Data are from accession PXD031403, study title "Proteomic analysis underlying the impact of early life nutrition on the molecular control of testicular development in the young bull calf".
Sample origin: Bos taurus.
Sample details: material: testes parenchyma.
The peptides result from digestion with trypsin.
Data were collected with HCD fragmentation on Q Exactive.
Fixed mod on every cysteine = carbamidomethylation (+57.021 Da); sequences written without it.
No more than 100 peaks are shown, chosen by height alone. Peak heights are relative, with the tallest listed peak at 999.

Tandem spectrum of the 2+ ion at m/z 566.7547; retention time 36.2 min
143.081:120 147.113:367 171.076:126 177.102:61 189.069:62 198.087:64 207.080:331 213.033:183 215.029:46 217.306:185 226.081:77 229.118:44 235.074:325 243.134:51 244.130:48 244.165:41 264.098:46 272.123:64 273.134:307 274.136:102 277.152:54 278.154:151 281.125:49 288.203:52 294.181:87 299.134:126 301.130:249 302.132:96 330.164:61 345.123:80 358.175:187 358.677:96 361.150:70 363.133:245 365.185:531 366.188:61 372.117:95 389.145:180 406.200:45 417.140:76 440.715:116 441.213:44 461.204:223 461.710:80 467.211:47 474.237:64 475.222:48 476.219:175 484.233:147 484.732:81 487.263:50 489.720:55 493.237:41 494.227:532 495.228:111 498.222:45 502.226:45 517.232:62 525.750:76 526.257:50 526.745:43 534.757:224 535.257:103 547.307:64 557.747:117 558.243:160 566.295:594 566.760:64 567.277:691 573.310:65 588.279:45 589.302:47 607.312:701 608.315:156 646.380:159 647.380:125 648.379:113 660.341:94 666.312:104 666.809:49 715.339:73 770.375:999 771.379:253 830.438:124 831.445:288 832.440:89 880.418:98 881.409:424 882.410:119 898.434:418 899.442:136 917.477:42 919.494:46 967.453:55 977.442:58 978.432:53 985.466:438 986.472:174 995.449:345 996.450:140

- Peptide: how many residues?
  9 residues.

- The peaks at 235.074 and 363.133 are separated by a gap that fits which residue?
  The gap comes to 128.059. The residue that fits is glutamine (Q), residue mass 128.059.

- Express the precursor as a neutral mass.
  It comes to 1131.495 Da, via (m/z − 1.00728) × 2.

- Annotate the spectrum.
  147.113 (y1) | 278.154 (y2) | 365.185 (y3) | 494.227 (y4) | 607.312 (y5) | 770.375 (y6) | 898.434 (y7) | 985.466 (y8) | 493.237 (y8(2+)) | 235.074 (b2) | 363.133 (b3) | 476.219 (y4-18) | 589.302 (y5-18) | 880.418 (y7-18) | 881.409 (y7-17) | 440.715 (y7-18(2+)) | 967.453 (y8-18) | 484.233 (y8-18(2+)) | 171.076 (b2-64) | 299.134 (b3-64) | 345.123 (b3-18) | 207.080 (a2) | 534.757 (prec-64(2+)) | 557.747 (prec-18(2+)) | 558.243 (prec-17(2+)) | 243.134 (int LE) | 277.152 (int YL) | 330.164 (int LES) | 406.200 (int YLE) | 461.204 (int LESM) | 366.188 (y3+i) | 441.213 (y7-18(2+)+i) | 484.732 (y8-18(2+)+i) | 495.228 (y4+i) | 535.257 (prec-64(2+)+i) | 608.315 (y5+i) | 771.379 (y6+i) | 882.410 (y7-17+i) | 899.442 (y7+i) | 986.472 (y8+i)

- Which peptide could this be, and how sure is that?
  M(+15.99)SQYLESMK
ID confidence: 0.99

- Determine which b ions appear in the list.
  b2 and b3.

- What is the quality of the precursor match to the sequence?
  Error in ppm: +0.7 (calculated m/z 566.7543).

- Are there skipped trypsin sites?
  Zero.

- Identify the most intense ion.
  m/z 770.375 is identified as y6, representing the last 6 residues (YLESMK), charge 1+.